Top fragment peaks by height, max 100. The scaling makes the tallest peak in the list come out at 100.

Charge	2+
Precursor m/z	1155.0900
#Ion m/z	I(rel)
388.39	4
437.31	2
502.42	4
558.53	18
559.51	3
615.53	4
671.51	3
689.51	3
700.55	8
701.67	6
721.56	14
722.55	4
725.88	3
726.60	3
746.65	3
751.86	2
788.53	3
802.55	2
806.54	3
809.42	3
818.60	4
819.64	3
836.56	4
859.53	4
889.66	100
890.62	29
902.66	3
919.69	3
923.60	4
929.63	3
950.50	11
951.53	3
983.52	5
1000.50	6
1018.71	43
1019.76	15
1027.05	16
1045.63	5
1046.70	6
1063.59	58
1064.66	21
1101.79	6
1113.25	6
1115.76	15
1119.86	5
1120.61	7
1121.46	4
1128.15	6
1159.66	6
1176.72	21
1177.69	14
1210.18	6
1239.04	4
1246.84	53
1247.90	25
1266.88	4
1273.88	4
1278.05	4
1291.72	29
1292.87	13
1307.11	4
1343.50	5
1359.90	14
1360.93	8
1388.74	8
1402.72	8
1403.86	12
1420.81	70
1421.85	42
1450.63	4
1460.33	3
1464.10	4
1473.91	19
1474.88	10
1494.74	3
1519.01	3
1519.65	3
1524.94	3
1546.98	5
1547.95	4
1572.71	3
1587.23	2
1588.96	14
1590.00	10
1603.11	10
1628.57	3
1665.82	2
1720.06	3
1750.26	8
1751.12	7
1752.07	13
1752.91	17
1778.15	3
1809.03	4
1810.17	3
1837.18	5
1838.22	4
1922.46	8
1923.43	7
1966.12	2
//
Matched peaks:
388.39 → y3
558.53 → y5
559.51 → y5 M+1
689.51 → b6-H2O
721.56 → y6
722.55 → y6 M+1
818.60 → b7-H2O
836.56 → b7
889.66 → y8
890.62 → y8 M+1
950.50 → b8
951.53 → b8 M+1
1018.71 → y9
1019.76 → y9 M+1
1045.63 → b9-H2O
1046.70 → b9-NH3
1063.59 → b9
1064.66 → b9 M+1
1115.76 → y10-H2O
1159.66 → b10-NH3
1176.72 → b10
1177.69 → b10 M+1
1246.84 → y11
1247.90 → y11 M+1
1273.88 → b11-H2O
1291.72 → b11
1292.87 → b11 M+1
1359.90 → y12
1360.93 → y12 M+1
1402.72 → b12-H2O
1403.86 → b12-NH3
1420.81 → b12
1421.85 → b12 M+1
1473.91 → y13
1474.88 → y13 M+1
1588.96 → b14
1590.00 → b14 M+1
1603.11 → y14
1752.07 → b15
1752.91 → b15 M+1
1809.03 → b16
1810.17 → b16 M+1
1837.18 → y16
1838.22 → y16 M+1
Possible peptides: {"(+57.02)-SLSQSFENLLDEPAYGLIQK": "likely, 75%"}
Neutral mass: 2308.165 Da

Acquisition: The sample derives from Homo sapiens. Recorded for this sample: strain: MDA-MB-231; material: cells; extract: avidin pulldown of biotinylated proteins. The enzyme used for digestion was trypsin. The instrument in this experiment was LTQ Orbitrap Velos. Expect fragment mass errors of up to 0.5 m/z.